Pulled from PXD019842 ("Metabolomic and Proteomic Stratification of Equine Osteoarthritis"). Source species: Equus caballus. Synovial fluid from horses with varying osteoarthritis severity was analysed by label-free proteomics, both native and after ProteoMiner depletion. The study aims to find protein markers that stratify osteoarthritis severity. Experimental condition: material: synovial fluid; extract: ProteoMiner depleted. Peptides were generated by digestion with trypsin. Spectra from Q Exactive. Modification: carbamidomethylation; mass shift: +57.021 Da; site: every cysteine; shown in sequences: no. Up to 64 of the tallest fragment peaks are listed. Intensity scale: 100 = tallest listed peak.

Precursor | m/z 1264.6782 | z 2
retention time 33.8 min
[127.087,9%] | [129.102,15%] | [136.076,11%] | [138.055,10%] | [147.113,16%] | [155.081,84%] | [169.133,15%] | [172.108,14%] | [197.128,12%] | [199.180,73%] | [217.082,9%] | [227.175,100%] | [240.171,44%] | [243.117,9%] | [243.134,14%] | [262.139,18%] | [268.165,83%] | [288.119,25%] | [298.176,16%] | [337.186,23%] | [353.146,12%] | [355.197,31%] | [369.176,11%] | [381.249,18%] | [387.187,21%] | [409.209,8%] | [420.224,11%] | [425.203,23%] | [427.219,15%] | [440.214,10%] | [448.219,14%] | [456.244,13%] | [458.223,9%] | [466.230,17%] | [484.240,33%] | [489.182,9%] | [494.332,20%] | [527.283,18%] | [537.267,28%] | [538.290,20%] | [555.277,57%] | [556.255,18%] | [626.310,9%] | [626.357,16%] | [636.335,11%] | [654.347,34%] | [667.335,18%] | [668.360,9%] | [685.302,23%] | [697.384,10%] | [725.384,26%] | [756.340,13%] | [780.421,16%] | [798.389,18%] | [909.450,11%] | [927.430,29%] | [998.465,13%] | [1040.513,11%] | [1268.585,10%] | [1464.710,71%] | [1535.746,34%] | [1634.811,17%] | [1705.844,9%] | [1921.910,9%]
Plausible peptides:
  ILIPGISEAVAPVTEEELELYDK, 0.99
Modified residues: none
Formula: C115H186N24O39
Calculated monoisotopic mass: 2527.3309 Da
Mass error: +4.3 ppm
Explained intensity: 57%
Cleavages seen: 15 of 22
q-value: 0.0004
Protein match: Cytosolic non-specific dipeptidase (CNDP2, F7B5P1)
Protein positions: 257-279
Precursor neutral mass: 2527.342 Da
Fragment assignments: y1+ (147.113), y2+ (262.139), y3+ (425.203), y4+ (538.290), y5+ (667.335), y6+ (780.421), y7+ (909.450), y10+ (1268.585), y12+ (1464.710), y13+ (1535.746), y14+ (1634.811), y15+ (1705.844), y17+ (1921.910), b2+ (227.175), b5+ (494.332), y1-H2O+ (129.102), a2+ (199.180), int IPG (268.165), int SEA (288.119), int PVT (298.176), int PGIS (355.197), int LIPG (381.249), int GISE (387.187), int PVTE (427.219), int PGISE (484.240), int TEEE (489.182), int PGISEA (555.277), int PVTEEE (685.302), imm Y (136.076)